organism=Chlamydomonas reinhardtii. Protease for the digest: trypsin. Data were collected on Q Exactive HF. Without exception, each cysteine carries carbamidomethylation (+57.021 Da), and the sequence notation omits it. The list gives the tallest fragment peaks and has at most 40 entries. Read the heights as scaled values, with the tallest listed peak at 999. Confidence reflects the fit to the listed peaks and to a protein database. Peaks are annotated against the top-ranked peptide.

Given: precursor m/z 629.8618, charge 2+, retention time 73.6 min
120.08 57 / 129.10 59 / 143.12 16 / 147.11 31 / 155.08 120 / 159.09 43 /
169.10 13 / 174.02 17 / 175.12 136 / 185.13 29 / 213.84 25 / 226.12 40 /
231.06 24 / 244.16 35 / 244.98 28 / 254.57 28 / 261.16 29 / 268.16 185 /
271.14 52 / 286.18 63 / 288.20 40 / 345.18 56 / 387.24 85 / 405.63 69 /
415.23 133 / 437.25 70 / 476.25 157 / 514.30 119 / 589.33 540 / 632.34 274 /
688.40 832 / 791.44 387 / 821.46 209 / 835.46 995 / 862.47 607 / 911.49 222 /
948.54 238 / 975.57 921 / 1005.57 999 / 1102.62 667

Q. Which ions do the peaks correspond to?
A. y9 1005.57, y7 835.46, y6 688.40, y10 1102.62, y5 589.33, y8 948.54, int(PGL) 268.16, y4 476.25, y1 175.12, int(PGLF) 415.23, int(PG) 155.08, int(PGLFV) 514.30, a2 129.10, immonium F 120.08, int(LF) 261.16

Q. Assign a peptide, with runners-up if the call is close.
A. GVPGLFVLSVDR, 0.99

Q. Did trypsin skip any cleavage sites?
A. None.

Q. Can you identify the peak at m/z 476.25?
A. At m/z 476.25 the ion is y4, which denotes the last 4 residues (SVDR), charge 1+.

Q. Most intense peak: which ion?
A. The identity of the m/z 1005.57 peak is y9: the last 9 residues (GLFVLSVDR), charge 1+.